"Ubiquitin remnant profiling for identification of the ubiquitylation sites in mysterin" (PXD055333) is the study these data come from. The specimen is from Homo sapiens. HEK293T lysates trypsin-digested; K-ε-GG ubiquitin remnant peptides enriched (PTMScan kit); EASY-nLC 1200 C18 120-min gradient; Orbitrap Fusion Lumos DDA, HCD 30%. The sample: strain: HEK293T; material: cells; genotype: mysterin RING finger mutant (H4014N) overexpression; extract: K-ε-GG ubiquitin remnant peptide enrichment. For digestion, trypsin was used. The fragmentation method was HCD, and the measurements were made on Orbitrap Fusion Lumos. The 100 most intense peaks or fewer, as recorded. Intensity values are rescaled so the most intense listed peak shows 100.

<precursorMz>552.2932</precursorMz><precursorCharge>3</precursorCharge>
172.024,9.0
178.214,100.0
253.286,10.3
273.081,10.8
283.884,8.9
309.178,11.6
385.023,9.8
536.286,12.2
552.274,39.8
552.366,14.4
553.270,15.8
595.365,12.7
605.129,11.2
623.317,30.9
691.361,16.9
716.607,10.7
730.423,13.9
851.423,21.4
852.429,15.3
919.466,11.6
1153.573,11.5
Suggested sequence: FGMK[+114.0429]IIDISDVFR - 90%
PTMs: a diglycine remnant of ubiquitin on K4
Molecular formula: C75H119N19O21S
Calculated monoisotopic mass: 1653.8549 Da
Bonds covered: 5 of 12
Protein: Aspartate--tRNA ligase, mitochondrial (DARS2, Q6PI48)
Protein's organism: Homo sapiens
Precursor neutral mass: 1653.858 Da
Order not shown by the fragments: F1-I5, D10-R13
Fragment annotation: 536.286 (y(4)); 623.317 (y(5)); 691.361 (b(5)); 851.423 (y(7)); 852.429 (y(7) iso1); 919.466 (b(7))